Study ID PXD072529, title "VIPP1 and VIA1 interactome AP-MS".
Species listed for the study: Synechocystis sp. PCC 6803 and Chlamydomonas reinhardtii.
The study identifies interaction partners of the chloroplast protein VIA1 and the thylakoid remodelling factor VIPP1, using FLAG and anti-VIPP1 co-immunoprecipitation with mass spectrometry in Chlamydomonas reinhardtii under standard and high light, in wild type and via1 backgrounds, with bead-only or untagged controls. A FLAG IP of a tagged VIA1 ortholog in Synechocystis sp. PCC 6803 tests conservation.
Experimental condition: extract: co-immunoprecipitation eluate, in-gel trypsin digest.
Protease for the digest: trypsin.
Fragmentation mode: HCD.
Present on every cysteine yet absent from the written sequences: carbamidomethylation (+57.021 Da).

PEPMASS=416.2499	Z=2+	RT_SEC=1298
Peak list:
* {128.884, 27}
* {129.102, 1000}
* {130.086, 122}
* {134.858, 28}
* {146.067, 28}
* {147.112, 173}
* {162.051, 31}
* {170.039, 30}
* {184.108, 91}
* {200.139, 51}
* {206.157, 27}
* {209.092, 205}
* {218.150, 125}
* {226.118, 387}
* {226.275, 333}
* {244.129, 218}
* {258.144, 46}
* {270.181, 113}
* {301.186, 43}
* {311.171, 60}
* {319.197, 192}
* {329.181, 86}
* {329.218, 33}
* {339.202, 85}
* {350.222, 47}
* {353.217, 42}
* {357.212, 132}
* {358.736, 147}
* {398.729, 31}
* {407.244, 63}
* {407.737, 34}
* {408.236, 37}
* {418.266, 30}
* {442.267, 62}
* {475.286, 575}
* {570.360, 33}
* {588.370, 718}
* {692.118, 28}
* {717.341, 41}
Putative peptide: DKIGVTAK, probability 99%
Formula: C36H66N10O12
Cleavages seen: 7 of 7
Protein match: Large ribosomal subunit protein uL2c (rpl2, Q8HTL2)
Protein's organism: Chlamydomonas reinhardtii
Order not shown by the fragments: none
Labelled peaks:
147.11	y1
218.15	y2
319.20	y3
418.27	y4
475.29	y5
588.37	y6
358.74	y7^2+
244.13	b2
357.21	b3
129.10	y1-18
130.09	y1-17
200.14	y2-18
301.19	y3-18
570.36	y6-18
350.22	y7-17^2+
226.12	b2-18
339.20	b3-18
329.22	a3
407.24	p-18^2+
407.74	p-17^2+
258.14	int(GVT)
270.18	int(IGV)
329.18	int(GVTA)